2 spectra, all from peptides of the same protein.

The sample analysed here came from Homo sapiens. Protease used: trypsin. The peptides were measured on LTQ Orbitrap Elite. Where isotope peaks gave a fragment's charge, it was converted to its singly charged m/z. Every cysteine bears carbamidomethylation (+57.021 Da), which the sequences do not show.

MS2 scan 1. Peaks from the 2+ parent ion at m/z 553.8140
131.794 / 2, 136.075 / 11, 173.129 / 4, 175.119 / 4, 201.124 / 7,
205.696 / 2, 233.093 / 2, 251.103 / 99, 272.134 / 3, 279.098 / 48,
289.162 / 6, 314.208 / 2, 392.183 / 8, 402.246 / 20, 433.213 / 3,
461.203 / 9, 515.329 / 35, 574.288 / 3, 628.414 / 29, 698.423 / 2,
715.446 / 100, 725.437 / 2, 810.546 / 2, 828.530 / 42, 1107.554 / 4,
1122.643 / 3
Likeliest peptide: DYLSLILNR
Reliability: confident, 99%
Runners-up: nothing close
Interpreted peaks: [(136.075, "imm(Y)"), (173.129, "internal-LS-CO"), (175.119, "y1"), (201.124, "internal-LS"), (251.103, "a2"), (272.134, "y2-NH3"), (279.098, "b2"), (289.162, "y2"), (314.208, "internal-LSL"), (392.183, "b3"), (402.246, "y3"), (461.203, "b4-H2O"), (515.329, "y4"), (574.288, "b5-H2O"), (628.414, "y5"), (698.423, "y6-NH3"), (715.446, "y6"), (828.530, "y7")]

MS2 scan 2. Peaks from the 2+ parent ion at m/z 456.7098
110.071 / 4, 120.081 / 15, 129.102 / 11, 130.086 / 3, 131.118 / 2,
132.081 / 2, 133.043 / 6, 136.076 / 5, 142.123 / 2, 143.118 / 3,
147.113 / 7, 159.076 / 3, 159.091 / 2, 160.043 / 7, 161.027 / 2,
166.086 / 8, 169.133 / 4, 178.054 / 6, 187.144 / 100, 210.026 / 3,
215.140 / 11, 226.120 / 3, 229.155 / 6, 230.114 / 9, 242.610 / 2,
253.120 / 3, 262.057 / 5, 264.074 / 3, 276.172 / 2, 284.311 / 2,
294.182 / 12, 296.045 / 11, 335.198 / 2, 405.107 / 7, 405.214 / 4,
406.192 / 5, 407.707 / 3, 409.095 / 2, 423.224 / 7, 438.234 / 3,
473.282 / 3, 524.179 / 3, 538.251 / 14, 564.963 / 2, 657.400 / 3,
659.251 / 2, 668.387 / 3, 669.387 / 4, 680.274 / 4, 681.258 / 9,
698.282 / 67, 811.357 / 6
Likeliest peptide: TLCDEFK
Reliability: confident, 99%
Runners-up: nothing close
Interpreted peaks: [(120.081, "imm(F)"), (129.102, "y1-H2O"), (130.086, "y1-NH3"), (133.043, "imm(C(cam))"), (147.113, "y1"), (187.144, "a2"), (215.140, "b2"), (276.172, "y2-H2O"), (294.182, "y2"), (405.107, "internal-CDE"), (405.214, "y3-H2O"), (406.192, "y6++"), (423.224, "y3"), (538.251, "y4"), (680.274, "y5-H2O"), (681.258, "y5-NH3"), (698.282, "y5")]

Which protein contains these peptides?
Albumin (ALB, P02769, Bos taurus).

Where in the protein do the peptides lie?
TLCDEFK (145-151), DYLSLILNR (474-482).

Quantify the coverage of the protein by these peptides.
Sequence coverage: 16/607 residues, 3%.